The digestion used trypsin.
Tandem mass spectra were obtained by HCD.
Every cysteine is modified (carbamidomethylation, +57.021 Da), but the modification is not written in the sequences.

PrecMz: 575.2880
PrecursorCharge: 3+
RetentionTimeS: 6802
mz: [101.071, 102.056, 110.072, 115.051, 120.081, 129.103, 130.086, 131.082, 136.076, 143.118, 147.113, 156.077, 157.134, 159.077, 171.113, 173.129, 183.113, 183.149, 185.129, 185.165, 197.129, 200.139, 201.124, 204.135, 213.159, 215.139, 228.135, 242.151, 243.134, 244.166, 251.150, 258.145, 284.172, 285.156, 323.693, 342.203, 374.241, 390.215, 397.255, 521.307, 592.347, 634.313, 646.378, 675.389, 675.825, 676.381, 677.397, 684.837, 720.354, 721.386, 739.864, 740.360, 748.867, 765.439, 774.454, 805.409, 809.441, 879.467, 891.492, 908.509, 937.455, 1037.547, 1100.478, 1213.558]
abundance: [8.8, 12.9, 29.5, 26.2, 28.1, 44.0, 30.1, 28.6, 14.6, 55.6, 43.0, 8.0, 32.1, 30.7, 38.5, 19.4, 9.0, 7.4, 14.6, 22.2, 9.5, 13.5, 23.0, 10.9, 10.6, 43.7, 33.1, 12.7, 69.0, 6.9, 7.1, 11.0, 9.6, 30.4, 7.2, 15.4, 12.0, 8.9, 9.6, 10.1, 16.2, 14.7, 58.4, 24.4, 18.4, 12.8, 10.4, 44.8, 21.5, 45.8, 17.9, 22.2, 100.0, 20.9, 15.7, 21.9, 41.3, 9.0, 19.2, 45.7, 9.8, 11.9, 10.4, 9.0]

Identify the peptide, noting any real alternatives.
[Carbamyl]-ALGATDCLNPRDLHK
Match probability: 99%

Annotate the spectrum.
| m/z | ion |
|---|---|
| 147.113 | y1 |
| 284.172 | y2 |
| 397.255 | y3 |
| 765.439 | y6 |
| 634.313 | y10^2 |
| 684.837 | y11^2 |
| 720.354 | y12^2 |
| 748.867 | y13^2 |
| 805.409 | y14^2 |
| 115.051 | b1 |
| 228.135 | b2 |
| 285.156 | b3 |
| 129.103 | y1-18 |
| 130.086 | y1-17 |
| 739.864 | y13-18^2 |
| 740.360 | y13-17^2 |
| 200.139 | a2 |
| 242.151 | internal-LGA |
| 110.072 | imm H |